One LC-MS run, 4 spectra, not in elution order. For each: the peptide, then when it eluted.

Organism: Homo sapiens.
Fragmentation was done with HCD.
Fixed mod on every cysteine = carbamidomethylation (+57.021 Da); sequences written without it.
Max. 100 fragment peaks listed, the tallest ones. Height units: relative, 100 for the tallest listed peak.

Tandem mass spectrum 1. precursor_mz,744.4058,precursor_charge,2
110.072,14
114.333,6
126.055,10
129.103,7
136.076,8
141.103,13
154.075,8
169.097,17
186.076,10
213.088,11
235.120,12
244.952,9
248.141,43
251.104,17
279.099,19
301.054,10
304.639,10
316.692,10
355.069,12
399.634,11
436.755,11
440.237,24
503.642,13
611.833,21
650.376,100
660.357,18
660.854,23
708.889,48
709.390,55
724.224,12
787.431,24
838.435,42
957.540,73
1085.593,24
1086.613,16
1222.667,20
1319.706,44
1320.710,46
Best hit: APPHQGLHPIHQR
Confidence: 99%
Explained peaks: {"y5": 650.376, "y8": 957.540, "y12^2+ 13C": 709.390, "y12^2+": 708.889, "y11 13C": 1320.710, "y11": 1319.706, "b3-18": 248.141, "b8": 838.435, "y3": 440.237, "y9": 1085.593, "y6": 787.431, "y11^2+ 13C": 660.854, "y10^2+": 611.833, "y10": 1222.667, "y11^2+": 660.357, "b2": 169.097, "imm. H": 110.072, "a2": 141.103, "int. PH": 235.120}
tR = 30.9 min

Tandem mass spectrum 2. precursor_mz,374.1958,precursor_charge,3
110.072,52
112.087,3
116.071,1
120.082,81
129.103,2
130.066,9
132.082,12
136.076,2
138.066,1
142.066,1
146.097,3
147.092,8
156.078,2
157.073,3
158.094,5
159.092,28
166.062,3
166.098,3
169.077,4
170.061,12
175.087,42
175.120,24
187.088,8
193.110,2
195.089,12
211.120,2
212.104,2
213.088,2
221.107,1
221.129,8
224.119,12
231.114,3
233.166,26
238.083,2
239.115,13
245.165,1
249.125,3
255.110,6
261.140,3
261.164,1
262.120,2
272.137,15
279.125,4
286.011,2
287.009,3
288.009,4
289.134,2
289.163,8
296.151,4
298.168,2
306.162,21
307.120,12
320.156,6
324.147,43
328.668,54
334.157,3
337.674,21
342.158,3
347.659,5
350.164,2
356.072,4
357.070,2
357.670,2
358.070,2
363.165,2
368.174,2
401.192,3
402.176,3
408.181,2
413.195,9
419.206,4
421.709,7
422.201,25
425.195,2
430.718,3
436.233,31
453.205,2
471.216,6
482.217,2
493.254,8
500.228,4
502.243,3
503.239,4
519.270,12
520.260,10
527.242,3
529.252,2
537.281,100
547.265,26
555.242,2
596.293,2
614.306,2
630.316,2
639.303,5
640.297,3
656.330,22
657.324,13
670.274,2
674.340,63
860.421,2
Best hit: LFWHTFNR
Confidence: 99%
Explained peaks: {"y4": 537.281, "imm. F": 120.082, "y5": 674.340, "y5-18^2+": 328.668, "imm. H": 110.072, "int. WH": 324.147, "y3": 436.233, "imm. W": 159.092, "a2": 233.166, "y6-17^2+": 422.201, "y1": 175.120, "y5-18": 656.330, "y5^2+": 337.674, "int. FW-28": 306.162, "y2-17": 272.137, "int. HT": 239.115, "y4-18": 519.270, "y4-17": 520.260, "y2": 289.163, "int. TF-28": 221.129, "y6-18^2+": 421.709, "int. FWH": 471.216, "y1-17": 158.094, "y3-17": 419.206, "int. HTFN": 500.228, "int. WH-28": 296.151, "int. FW": 334.157, "y6^2+": 430.718, "int. TF": 249.125, "imm. R-17": 112.087, "int. TF-18": 231.114, "y6": 860.421, "int. HT-28": 211.120, "int. FN": 262.120, "int. WHT": 425.195, "b2": 261.164, "int. HT-18": 221.107}
tR = 44.2 min

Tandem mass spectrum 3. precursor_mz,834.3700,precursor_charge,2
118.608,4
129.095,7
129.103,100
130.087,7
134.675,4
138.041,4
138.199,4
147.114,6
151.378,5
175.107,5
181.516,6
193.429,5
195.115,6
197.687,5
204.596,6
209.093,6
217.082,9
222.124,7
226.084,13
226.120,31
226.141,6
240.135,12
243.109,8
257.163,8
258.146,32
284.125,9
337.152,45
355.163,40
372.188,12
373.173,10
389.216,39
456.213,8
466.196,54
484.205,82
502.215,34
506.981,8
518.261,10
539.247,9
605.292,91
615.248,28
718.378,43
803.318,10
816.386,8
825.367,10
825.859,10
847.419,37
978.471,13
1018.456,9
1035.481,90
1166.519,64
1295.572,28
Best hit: EDKEMGMEISENQK
Confidence: 99%
Explained peaks: {"y1-18": 129.103, "y5": 605.292, "y9": 1035.481, "b4-18": 484.205, "y10": 1166.519, "y6": 718.378, "b3-18": 355.163, "y3": 389.216, "y7": 847.419, "b4": 502.215, "y2-17": 258.146, "y11": 1295.572, "b5-18": 615.248, "y8": 978.471, "y3-17": 372.188, "b7-18": 803.318, "parent-17^2+": 825.859, "y4": 518.261, "b3": 373.173, "parent-18^2+": 825.367, "y9-17": 1018.456, "a2": 217.082, "int. NQ": 243.109, "y2-18": 257.163, "y1-17": 130.087, "y1": 147.114}
tR = 30.1 min

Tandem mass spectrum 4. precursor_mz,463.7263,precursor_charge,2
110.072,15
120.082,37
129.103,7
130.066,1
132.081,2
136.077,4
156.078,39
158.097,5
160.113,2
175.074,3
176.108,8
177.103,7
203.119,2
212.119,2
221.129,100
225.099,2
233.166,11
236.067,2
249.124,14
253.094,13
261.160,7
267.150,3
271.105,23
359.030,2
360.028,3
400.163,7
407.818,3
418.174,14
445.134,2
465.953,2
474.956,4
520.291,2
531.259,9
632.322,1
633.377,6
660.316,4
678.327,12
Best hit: TFFLFDH
Confidence: 99%
Explained peaks: {"a2": 221.129, "y1": 156.078, "imm. F": 120.082, "y2": 271.105, "imm. H": 110.072, "y3": 418.174, "b2": 249.124, "y2-18": 253.094, "y5": 678.327, "int. FL-28": 233.166, "y4": 531.259, "int. FL": 261.160, "y3-18": 400.163, "y5-18": 660.316}
tR = 53.2 min